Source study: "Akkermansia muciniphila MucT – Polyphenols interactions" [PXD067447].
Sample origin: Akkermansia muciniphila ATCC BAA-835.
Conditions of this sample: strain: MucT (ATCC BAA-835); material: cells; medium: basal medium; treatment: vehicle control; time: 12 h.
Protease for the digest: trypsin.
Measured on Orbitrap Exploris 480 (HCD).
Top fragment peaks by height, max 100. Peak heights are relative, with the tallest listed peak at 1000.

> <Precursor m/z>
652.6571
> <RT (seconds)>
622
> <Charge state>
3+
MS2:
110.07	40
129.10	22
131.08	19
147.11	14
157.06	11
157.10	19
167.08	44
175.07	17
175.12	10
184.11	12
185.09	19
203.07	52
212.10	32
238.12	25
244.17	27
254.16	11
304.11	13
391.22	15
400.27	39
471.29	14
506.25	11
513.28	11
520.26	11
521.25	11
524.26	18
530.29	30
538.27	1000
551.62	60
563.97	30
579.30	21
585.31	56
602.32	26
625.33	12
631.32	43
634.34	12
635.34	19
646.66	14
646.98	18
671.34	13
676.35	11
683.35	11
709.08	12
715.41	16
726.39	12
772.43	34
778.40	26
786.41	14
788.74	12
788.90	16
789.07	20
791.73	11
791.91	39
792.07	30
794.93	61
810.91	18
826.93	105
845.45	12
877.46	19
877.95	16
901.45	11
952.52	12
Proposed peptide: SDTPTIREM(+15.99)HGLSDKPR
Probability correct: 99%
Modifications: oxidation on M9; Elemental formula: C80H134N26O29S; Monoisotopic mass: 1954.9531 Da; Mass error: -1.8 ppm; Explained intensity: 29%; Protein: DNA-directed RNA polymerase subunit beta' (rpoC, B2UQY1); Position in protein: 2-18; Measured neutral mass: 1954.949 Da; Order not shown by the fragments: S1-D2, T5-I6, R7-H10, S13-D14, K15-P16
Identified fragments: 826.93 y14(2+), 794.93 y14-CH4SO(2+), 551.62 y14(3+), 585.31 y5-NH3, 203.07 b2, 631.32 p-CH4SO(3+), 110.07 imm. H, 400.27 y3, 772.43 y7, 602.32 y5, 778.40 y13(2+), 877.46 y15(2+), 646.98 p-NH3(3+), 175.07 a2, 715.41 y6, 646.66 p-H2O(3+), 304.11 b3, 671.34 y11(2+), 845.45 y15-CH4SO(2+), 254.16 y2-H2O, 520.26 y9-NH3(2+), 175.12 y1